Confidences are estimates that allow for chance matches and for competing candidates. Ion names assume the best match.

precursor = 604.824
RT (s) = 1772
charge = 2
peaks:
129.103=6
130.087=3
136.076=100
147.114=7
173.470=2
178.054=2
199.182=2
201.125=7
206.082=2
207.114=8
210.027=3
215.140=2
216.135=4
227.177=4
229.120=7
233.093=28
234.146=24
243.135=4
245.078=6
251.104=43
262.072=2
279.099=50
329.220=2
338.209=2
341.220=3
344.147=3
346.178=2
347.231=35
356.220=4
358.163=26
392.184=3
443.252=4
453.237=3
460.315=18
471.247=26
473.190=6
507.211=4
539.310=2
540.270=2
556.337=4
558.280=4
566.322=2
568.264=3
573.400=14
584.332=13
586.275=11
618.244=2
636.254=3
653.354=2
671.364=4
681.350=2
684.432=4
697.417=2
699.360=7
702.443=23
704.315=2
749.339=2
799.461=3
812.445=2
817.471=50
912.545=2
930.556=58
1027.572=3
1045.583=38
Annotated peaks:
y_1 +K 147.114
y_2 +S 234.146
y_3 +L 347.231
y_4 +I 460.315
y_5 +L 573.400
y_6 +E 702.443
y_7 +D 817.471
y_8 +L 930.556
y_9 +D 1045.583
b_2 +YD 279.099
b_3 +L 392.184
b_4 +D 507.211
b_5 +E 636.254
b_6 +L 749.339
y_1-H2O 129.103
y_1-NH3 130.087
y_2-H2O 216.135
y_3-H2O 329.220
y_6-H2O 684.432
y_7-H2O 799.461
y_8-H2O 912.545
y_9-H2O 1027.572
b_5-H2O 618.244
a_2 251.104
LI-CO internal 199.182
LS internal 201.125
EL-CO internal 215.140
LI internal 227.177
DL internal 229.120
EL internal 243.135
DE internal 245.078
ELI-H2O internal 338.209
DLD internal 344.147
ELI internal 356.220
LDE internal 358.163
LDEL internal 471.247
DLDE internal 473.190
immonium Y 136.076
What it could be:
1. YDLDELILSK (99%)
Modified residues: none
Chemical formula: C55H89N11O19
Monoisotopic mass: 1207.6336 Da
Bond coverage: 9 of 9
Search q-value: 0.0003
Source protein: Putative oxygen sensitive ribonucleoside triphosphate reductase NrdD (nrdD, Q1PZG5)
Taxon: Kuenenia stuttgartiensis
Neutral mass: 1207.633 Da
Order not fixed by the main ion series: none

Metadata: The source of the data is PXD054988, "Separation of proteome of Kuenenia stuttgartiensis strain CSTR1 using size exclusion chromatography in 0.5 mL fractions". This sample is of Candidatus Kuenenia stuttgartensis origin. Recorded for this sample: run type: fraction series; strain: CSTR1; material: cell extract; extract: size exclusion fraction F3 (0.5 mL); fraction: F3. Digestion of the proteins employed trypsin. The peptide ions were fragmented by HCD; the mass spectrometer was Orbitrap Fusion.